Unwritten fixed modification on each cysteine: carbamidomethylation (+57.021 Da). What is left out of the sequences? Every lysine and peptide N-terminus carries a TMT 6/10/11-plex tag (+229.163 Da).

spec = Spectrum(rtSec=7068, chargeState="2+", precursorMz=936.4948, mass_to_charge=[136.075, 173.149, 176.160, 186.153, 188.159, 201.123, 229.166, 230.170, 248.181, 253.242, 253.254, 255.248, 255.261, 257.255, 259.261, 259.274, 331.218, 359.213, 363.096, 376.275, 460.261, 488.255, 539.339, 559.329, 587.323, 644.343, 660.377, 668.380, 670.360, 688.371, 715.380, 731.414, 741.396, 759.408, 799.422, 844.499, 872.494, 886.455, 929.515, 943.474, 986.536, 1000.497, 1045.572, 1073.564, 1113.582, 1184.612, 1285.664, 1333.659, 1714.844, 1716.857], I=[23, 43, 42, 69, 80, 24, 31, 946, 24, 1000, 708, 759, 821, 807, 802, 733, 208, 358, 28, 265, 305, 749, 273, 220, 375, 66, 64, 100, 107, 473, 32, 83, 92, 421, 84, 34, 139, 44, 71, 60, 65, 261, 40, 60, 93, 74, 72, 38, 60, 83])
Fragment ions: y1 +K = 376.275 | y2 +Y = 539.339 | y3 +E = 668.380 | y4 +M = 799.422 | y5 +S = 886.455 | y6 +G = 943.474 | y7 +G = 1000.497 | y8 +L = 1113.582 | y9 +A = 1184.612 | y10 +T = 1285.664 | b1 +E = 359.213 | b2 +E = 488.255 | b3 +V = 587.323 | b4 +T = 688.371 | b5 +A = 759.408 | b6 +L = 872.494 | b7 +G = 929.515 | b8 +G = 986.536 | b9 +S = 1073.564 | b11 +ME = 1333.659 | b4-H2O = 670.360 | b5-H2O = 741.396 | a1 = 331.218 | a2 = 460.261 | a3 = 559.329 | a4 = 660.377 | a5 = 731.414 | a6 = 844.499 | a9 = 1045.572 | internal VT = 201.123 | imm Y = 136.075 | tag ion = 230.170
Shortlist:
- EEVTALGGSMEYK - 99%
Modified residues: only the fixed ones; Molecular formula: C76[13C]8H136N16[15N]2O27S; Precursor error: -0.1 ppm; Matched intensity: 50%; Bonds covered: 12 of 12; Order not shown by the fragments: none

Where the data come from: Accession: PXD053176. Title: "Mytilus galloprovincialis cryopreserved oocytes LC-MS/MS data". Species sampled: Mytilus galloprovincialis. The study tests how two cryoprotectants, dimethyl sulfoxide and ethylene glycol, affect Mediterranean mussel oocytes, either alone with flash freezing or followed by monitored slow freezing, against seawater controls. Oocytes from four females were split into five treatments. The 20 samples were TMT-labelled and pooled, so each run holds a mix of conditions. Experimental condition: material: oocytes; multiplexed conditions: seawater control, DMSO 1.5 M, ethylene glycol 1.5 M, each cryoprotectant with flash freezing or monitored slow freezing; fraction: 3. Proteins were proteolysed with trypsin. Data acquired on LTQ Orbitrap Elite.